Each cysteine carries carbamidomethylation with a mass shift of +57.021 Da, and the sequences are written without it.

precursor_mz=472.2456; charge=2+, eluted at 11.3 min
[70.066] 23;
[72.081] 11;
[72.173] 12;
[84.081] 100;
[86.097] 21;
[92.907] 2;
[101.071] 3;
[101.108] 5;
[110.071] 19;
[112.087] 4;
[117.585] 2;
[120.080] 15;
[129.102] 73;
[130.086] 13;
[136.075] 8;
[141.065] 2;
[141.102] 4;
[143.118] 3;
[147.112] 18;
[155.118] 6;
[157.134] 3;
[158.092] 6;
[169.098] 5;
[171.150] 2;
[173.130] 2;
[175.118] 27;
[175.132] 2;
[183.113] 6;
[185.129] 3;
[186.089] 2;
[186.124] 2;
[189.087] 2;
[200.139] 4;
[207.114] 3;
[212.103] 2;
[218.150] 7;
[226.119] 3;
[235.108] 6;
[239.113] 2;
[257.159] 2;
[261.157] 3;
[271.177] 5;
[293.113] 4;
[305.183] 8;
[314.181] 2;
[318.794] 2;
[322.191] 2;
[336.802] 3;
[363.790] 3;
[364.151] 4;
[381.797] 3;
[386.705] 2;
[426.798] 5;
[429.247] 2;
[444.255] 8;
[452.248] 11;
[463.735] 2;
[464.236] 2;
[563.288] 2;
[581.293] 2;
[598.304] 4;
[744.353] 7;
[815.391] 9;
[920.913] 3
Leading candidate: KAYEFSAK [99%]
Molecular formula: C44H66N10O13
Monoisotopic mass: 942.4811 Da
Precursor mass error: -4.7 ppm
Share of listed intensity explained: 56%
Bond coverage: 7 of 7
Organism: Nitrospira moscoviensis
Order taken from the database: none
Peak assignments:
K-NH3 immonium	84.081
a1	101.108
F immonium	120.080
y1-H2O	129.102
y1-NH3	130.086
Y immonium	136.075
y1	147.112
b2-NH3	183.113
b2	200.139
y2	218.150
y3	305.183
int. AYE	364.151
y4	452.248
prec-NH3++	463.735
prec-NH3++ 13C	464.236
y5-H2O	563.288
y5	581.293
y6	744.353
y7	815.391

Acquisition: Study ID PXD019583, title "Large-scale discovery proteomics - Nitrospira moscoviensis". Origin (species): Nitrospira moscoviensis. Recorded for this sample: run type: fraction series; strain: M-1; genome: NZ_CP011801.1; material: cells; medium: NOB mineral salts medium with nitrite; setting: membrane bioreactor, steady state; extract: soluble protein fraction, high pH reversed-phase fractionated; fraction: high pH fraction 3. Digestion of the proteins employed trypsin. The measurements were made on Q Exactive.